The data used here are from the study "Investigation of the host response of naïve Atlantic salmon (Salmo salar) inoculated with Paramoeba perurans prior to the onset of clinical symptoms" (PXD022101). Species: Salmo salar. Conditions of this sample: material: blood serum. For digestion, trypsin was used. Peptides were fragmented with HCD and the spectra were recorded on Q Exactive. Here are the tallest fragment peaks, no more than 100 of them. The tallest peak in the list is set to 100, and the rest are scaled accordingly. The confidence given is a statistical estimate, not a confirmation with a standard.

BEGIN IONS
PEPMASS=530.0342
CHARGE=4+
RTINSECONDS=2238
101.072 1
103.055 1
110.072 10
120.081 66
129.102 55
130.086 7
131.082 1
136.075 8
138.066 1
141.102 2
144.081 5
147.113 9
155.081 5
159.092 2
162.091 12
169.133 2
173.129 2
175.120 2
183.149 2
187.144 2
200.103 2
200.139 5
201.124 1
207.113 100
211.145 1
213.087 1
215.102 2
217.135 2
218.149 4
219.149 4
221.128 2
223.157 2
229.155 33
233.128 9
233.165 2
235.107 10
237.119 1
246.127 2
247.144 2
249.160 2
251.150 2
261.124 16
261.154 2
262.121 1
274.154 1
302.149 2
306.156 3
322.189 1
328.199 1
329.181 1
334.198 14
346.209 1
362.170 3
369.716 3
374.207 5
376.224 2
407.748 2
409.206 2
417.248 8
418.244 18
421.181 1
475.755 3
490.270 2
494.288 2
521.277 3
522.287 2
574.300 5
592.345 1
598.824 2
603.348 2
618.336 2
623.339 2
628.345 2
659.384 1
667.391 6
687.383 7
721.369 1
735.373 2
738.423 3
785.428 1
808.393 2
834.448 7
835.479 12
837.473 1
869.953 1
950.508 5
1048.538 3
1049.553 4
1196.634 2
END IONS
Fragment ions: 147.113: y1 +K | 218.149: y2 +A | 346.209: y3 +Q | 417.248: y4 +A | 667.391: y6 +HI | 334.198: y6++ | 738.423: y7 +A | 369.716: y7++ | 835.479: y8 +P | 418.244: y8++ | 950.508: y9 +D | 475.755: y9++ | 1196.634: y11 +FV | 598.824: y11++ | 785.428: y14++ +PYI | 628.345: y18+++ | 235.107: b2 +SF | 808.393: b8 | 129.102: y1-H2O | 130.086: y1-NH3 | 200.139: y2-H2O | 201.124: y2-NH3 | 328.199: y3-H2O | 329.181: y3-NH3 | 207.113: a2 | 200.103: internal AQ | 213.087: internal DP | 215.102: internal VD | 219.149: internal FV-CO | 223.157: internal HI-CO | 233.128: internal PY-CO | 247.144: internal FV | 251.150: internal HI | 261.124: internal PY | 262.121: internal FGG | 306.156: internal PAH | 322.189: internal AHI | 362.170: internal FVD | 374.207: internal PYI | 421.181: internal DPAH | 521.277: internal PYIF | 618.336: internal PAHIAQ | 735.373: internal PYIFVD | 101.072: immonium Q | 110.072: immonium H | 120.081: immonium F | 136.075: immonium Y
Interpretation: SFGGAKPYIFVDPAHIAQAK [secure, 99%]
Calculated monoisotopic mass: 2116.1106 Da | Intensity explained: 75% | Precursor neutral mass: 2116.108 Da | Order not fixed by the main ion series: S1-F2, G3-K6, P7-Y8, F10-V11, H15-I16